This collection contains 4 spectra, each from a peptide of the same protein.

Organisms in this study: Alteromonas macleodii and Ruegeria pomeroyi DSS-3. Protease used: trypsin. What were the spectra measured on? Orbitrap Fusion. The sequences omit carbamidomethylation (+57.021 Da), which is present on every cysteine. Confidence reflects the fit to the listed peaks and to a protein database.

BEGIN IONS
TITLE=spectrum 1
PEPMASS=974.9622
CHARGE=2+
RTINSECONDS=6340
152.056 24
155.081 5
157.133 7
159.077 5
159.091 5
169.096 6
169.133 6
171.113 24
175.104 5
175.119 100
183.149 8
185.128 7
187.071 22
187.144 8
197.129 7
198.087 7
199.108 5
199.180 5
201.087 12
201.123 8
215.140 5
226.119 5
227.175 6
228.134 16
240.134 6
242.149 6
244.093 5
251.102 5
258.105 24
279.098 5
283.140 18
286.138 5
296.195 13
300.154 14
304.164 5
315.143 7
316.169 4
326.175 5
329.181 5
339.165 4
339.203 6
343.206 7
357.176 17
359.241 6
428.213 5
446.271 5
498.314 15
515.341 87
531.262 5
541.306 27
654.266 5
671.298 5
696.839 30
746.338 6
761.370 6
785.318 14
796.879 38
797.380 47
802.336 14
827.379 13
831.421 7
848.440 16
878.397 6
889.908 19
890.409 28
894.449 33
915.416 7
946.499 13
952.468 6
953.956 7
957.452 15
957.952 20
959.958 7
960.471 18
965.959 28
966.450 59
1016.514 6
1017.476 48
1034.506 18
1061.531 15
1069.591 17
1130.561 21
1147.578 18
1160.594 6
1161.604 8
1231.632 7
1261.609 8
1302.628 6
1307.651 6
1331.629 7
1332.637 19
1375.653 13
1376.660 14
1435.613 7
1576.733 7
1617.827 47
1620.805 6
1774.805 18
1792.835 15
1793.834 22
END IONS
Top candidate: AVGEAENMLGEMSDAIRR, probability 99%
Peak annotations:
157.133  AI-CO internal
159.077  GE-CO internal
171.113  b2
175.119  y1
185.128  AI internal
187.071  GE internal
201.087  EA internal
228.134  b3
244.093  EN internal
286.138  VGE internal
300.154  LGE internal
329.181  a4
339.165  b4-H2O
357.176  b4
428.213  b5
498.314  y4-NH3
515.341  y4
654.266  b7-NH3
671.298  b7
696.839  y12++
785.318  b8-NH3
796.879  y14++
797.380  y14++ isotope
802.336  b8
831.421  y7-NH3
848.440  y7
889.908  y16++
890.409  y16++ isotope
915.416  b9
965.959  parent-H2O++
966.450  parent-NH3++
1017.476  y9-NH3
1034.506  y9
1130.561  y10-NH3
1147.578  y10
1261.609  y11-NH3
1375.653  y12-NH3
1376.660  y12-NH3 isotope
1774.805  b17

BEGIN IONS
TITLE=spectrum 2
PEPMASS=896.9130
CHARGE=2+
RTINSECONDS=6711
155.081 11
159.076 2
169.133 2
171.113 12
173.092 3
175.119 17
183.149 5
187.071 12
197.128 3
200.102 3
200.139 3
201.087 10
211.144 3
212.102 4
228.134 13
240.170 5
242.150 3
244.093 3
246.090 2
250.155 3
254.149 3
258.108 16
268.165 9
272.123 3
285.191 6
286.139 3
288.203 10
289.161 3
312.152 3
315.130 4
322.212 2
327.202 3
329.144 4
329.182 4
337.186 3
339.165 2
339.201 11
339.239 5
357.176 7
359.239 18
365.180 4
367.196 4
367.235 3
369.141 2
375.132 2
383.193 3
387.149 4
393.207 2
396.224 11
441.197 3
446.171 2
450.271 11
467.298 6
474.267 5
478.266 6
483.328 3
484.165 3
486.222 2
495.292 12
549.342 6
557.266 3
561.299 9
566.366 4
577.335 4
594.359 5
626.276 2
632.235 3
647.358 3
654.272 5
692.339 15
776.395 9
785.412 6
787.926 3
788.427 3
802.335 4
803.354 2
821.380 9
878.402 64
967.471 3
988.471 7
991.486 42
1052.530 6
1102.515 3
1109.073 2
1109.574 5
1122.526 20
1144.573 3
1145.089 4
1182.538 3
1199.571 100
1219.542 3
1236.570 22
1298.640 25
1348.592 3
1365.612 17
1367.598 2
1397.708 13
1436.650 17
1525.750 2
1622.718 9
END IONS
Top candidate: AVGEAENMLGEMSDAIR, probability 99%
Peak annotations:
159.076  GE-CO internal
171.113  b2
173.092  EA-CO internal
175.119  y1
187.071  GE internal
200.139  a3
201.087  EA internal
228.134  b3
244.093  EN internal
246.090  NM internal
258.108  GEA internal
286.139  VGE internal
288.203  y2
315.130  AEN internal
329.182  a4
339.165  b4-H2O
357.176  b4
359.239  y3
375.132  ENM internal
387.149  GEAE internal
446.171  AENM internal
474.267  y4
561.299  y5
654.272  b7-NH3
692.339  y6
802.335  b8
803.354  y15-NH3++
821.380  y7
878.402  y8
991.486  y9
1122.526  y10
1219.542  y11-NH3
1236.570  y11
1348.592  y12-NH3
1365.612  y12
1436.650  y13
1622.718  y15
Probably mixed in: GPLQVVPNPDEVMEIR (2+, m/z 896.97): b2 155.081, b3 268.165, b4 396.224, b5 495.292, b6 594.359, y5 647.358, y6 776.395, y8 988.471, y9 1102.515, y10 1199.571, y11 1298.640, y12 1397.708

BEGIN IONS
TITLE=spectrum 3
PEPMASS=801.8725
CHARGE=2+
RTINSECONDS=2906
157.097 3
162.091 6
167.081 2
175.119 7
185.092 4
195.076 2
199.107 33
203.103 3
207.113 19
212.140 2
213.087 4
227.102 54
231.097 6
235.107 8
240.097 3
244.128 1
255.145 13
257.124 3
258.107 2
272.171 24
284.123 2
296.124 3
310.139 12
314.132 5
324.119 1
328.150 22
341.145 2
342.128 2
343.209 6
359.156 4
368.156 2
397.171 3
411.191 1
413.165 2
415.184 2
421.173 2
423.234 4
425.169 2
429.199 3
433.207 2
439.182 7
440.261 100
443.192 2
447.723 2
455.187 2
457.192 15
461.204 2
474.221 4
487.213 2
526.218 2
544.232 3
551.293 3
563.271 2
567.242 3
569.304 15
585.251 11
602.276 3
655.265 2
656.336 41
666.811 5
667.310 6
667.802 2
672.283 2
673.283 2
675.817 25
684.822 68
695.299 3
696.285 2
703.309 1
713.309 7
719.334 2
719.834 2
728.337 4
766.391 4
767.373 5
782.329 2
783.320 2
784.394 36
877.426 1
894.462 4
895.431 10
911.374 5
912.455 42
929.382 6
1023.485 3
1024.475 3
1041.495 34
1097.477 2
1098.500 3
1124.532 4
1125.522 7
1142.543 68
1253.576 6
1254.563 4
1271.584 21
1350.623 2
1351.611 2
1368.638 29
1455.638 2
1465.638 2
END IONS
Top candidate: FSPETEQQSEPAPR, probability 99%
Peak annotations:
157.097  SP-CO internal
167.081  SP-H2O internal
175.119  y1
185.092  SP internal
199.107  PE-CO internal
203.103  ET-CO internal
207.113  a2
213.087  ET-H2O internal
227.102  PE internal
231.097  ET internal
235.107  b2
240.097  EQ-H2O internal
255.145  y2-NH3
257.124  QQ internal
258.107  EQ internal
272.171  y2
296.124  SPE-H2O internal
310.139  PET-H2O internal
314.132  SPE internal
328.150  PET internal
341.145  TEQ-H2O internal
343.209  y3
359.156  TEQ internal
415.184  SPET internal
423.234  y4-NH3
433.207  a4
440.261  y4
443.192  b4-H2O
447.723  y8-H2O++
457.192  PETE internal
461.204  b4
487.213  TEQQ internal
551.293  y5-H2O
569.304  y5
585.251  PETEQ internal
656.336  y6
673.283  b6-H2O
675.817  y12-H2O++
684.822  y12++
713.309  PETEQQ internal
719.334  y13-H2O++
719.834  y13-H2O++ isotope
728.337  y13++
767.373  y7-NH3
784.394  y7
895.431  y8-NH3
912.455  y8
1023.485  y9-H2O
1024.475  y9-NH3
1041.495  y9
1124.532  y10-H2O
1125.522  y10-NH3
1142.543  y10
1253.576  y11-H2O
1254.563  y11-NH3
1271.584  y11
1350.623  y12-H2O
1351.611  y12-NH3
1368.638  y12

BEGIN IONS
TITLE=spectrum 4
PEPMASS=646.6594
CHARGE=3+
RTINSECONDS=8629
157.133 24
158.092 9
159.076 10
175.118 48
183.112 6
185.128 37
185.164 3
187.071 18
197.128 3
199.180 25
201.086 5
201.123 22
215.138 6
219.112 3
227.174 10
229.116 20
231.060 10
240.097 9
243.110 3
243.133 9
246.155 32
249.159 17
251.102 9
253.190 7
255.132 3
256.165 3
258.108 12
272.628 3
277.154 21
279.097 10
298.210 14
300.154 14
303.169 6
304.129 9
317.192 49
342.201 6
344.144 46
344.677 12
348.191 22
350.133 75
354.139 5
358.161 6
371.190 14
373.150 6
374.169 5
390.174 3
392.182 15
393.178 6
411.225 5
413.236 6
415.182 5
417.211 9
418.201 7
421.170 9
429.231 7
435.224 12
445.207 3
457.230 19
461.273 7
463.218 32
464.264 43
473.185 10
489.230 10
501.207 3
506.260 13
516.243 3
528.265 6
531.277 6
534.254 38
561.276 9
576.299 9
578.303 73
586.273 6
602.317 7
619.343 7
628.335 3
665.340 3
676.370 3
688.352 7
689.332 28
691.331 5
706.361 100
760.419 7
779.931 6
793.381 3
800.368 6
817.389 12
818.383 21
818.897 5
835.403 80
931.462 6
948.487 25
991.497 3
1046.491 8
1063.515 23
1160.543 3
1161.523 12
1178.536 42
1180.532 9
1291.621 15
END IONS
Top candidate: ADYLALLDDLEQNFAAR, probability 99%
Peak annotations:
157.133  LA-CO internal
158.092  y1-NH3
159.076  a2
175.118  y1
185.128  LA internal
187.071  b2
199.180  LL-CO internal
201.123  LD-CO internal
215.138  LE-CO internal
219.112  FA internal
227.174  LL internal
229.116  LD internal
231.060  DD internal
240.097  EQ-H2O internal
243.110  QN internal
243.133  LE internal
246.155  y2
249.159  YL-CO internal
251.102  DY-CO internal
258.108  EQ internal
277.154  YL internal
279.097  DY internal
298.210  LAL internal
317.192  y3
342.201  LLD internal
344.144  LDD internal
348.191  YLA internal
350.133  b3
358.161  DLE internal
371.190  LEQ internal
390.174  QNF internal
392.182  DYL internal
413.236  ALLD internal
418.201  y7++
435.224  a4
445.207  b4-H2O
457.230  LLDD internal
461.273  YLAL internal
463.218  b4
464.264  y4
473.185  DDLE internal
506.260  a5
516.243  b5-H2O
534.254  b5
561.276  y5-NH3
578.303  y5
689.332  y6-NH3
706.361  y6
760.419  b7
817.389  y7-H2O
818.383  y7-NH3
835.403  y7
931.462  y8-NH3
948.487  y8
1046.491  y9-NH3
1063.515  y9
1161.523  y10-NH3
1178.536  y10
1291.621  y11

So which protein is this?
5-bromo-4-chloroindolyl phosphate hydrolysis protein (SPO2985, Q5LP65, Ruegeria pomeroyi).

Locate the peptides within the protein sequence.
FSPETEQQSEPAPR (9-22), AVGEAENMLGEMSDAIR (169-185), AVGEAENMLGEMSDAIRR (169-186), ADYLALLDDLEQNFAAR (252-268).

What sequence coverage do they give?
49 of its 299 residues (16%).